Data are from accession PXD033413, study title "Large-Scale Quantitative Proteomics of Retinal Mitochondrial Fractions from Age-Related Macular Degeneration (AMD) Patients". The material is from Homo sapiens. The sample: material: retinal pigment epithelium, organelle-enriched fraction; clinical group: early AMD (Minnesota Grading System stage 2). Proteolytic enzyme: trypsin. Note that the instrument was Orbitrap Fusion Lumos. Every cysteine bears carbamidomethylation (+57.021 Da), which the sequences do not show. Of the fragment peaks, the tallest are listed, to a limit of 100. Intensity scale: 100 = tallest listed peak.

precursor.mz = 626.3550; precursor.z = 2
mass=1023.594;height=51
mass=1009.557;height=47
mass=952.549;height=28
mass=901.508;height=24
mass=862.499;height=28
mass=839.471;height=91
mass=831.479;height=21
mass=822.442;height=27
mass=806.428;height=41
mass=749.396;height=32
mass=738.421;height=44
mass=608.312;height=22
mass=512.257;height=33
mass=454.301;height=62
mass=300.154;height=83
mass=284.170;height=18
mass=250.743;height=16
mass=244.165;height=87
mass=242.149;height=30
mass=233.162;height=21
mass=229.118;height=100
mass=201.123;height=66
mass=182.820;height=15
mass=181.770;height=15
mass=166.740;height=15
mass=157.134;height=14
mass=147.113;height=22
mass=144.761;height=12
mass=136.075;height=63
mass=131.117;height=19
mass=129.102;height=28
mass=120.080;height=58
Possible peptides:
1. VEALTLLNNHK | 0.99
Mods: none; Elemental formula: C55H94N16O17; Calculated monoisotopic mass: 1250.6983 Da; From protein: NADH dehydrogenase [ubiquinone] 1 alpha subcomplex assembly factor 4 (NDUFAF4, Q9P032); Peptide ends: one end was not made by the enzyme
Identified fragments:
229.118: b2+
839.471: y7+
300.154: b3+
201.123: a2+
1023.594: y9+
738.421: y6+
512.257: y4+
952.549: y8+
129.102: y1-H2O+
822.442: y7-NH3+
147.113: y1+
608.312: y5-NH3+
284.170: y2+